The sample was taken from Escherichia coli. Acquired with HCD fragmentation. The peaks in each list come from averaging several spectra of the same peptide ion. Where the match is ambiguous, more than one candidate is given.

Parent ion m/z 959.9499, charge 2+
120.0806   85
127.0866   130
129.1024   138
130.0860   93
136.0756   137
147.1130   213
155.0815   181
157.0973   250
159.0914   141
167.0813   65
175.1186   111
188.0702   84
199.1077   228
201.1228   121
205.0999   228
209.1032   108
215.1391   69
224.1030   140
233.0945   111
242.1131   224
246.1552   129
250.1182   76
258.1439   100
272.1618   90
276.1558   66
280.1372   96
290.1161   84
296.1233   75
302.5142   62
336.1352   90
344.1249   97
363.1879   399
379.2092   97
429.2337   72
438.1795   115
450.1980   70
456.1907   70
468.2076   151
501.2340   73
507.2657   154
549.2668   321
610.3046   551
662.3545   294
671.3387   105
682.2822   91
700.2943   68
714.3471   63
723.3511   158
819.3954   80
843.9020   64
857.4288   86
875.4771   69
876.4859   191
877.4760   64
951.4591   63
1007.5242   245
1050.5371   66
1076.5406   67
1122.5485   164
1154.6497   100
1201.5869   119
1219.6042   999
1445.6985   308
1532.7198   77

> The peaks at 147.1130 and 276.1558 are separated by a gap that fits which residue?
The observed gap, 129.0428, agrees with the residue mass of glutamate (E), 129.0426.

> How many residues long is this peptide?
Residue count: 17.

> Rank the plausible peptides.
TMGPSPEPN[Deamidated]MTILWSEK 99%

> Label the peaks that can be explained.
y10 1219.6042
y10^2 610.3046
y3 363.1879
y4 549.2668
y12 1445.6985
y5 662.3545
y8 1007.5242
a2 205.0999
int(GPS) 242.1131
y1 147.1130
y7 876.4859
int(GP) 155.0815
y9 1122.5485
y12^2 723.3511
immonium W 159.0914
int(GPS-18) 224.1030
y1-18 129.1024
int(GP-28) 127.0866
y10-18 1201.5869
b2 233.0945
int(PN[Deamidated]MTIL) 671.3387
y2-18 258.1439
int(PN[Deamidated]M) 344.1249
y1-17 130.0860
b7-18 682.2822
b3 290.1161
y13 1532.7198
b5-18 456.1907
int(TI) 215.1391
b7 700.2943
y2 276.1558
y7 13C 877.4760
y15^2 843.9020
y12-18^2 714.3471

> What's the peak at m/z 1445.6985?
What appears at m/z 1445.6985 is y12, namely the last 12 residues (PEPNMTILWSEK), charge 1+.